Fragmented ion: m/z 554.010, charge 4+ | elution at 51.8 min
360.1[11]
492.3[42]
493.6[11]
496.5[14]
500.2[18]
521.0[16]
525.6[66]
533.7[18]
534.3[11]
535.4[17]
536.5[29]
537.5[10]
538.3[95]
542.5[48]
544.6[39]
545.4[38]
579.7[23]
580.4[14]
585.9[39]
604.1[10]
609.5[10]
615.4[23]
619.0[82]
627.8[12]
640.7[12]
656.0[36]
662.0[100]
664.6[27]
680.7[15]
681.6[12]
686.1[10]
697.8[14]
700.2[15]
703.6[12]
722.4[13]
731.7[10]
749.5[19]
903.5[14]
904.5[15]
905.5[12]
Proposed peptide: DDEVEKHMDIIHEM[Oxidation]AVTGK
How sure: high, 90%
Competing matches: DDEVEKHM[Oxidation]DIIHEMAVTGK, very low, 10%
Positional isomers that this scan does not fully resolve.
Chemical formula: C92H149N25O34S2 | Monoisotopic mass: 2212.0140 Da | Taxon: Clostridioides difficile | Neutral mass: 2212.011 Da
Marked peaks for the first candidate: y11++ = 615.4 | y12++ = 680.7 | y13++ = 749.5 | y13+++ = 500.2 | y15+++ = 585.9 | y16+++ = 619.0 | y17+++ = 662.0 | y18+++ = 700.2 | b3 = 360.1 | b12++ = 731.7

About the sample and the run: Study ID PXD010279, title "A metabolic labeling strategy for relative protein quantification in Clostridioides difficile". Organism of origin: Clostridioides difficile 630. Recorded for this sample: strain: 630Δerm; material: cells; extract: cytosolic protein fraction; medium: brain heart infusion (BHI) complex medium; time: late exponential phase; internal standard: 15N-labelled cells grown on 15N-CDCM. Protein cleavage by trypsin. Note that the data were acquired on LTQ Orbitrap Velos with CID fragmentation. The fragment scans are low resolution (about ±0.5 m/z).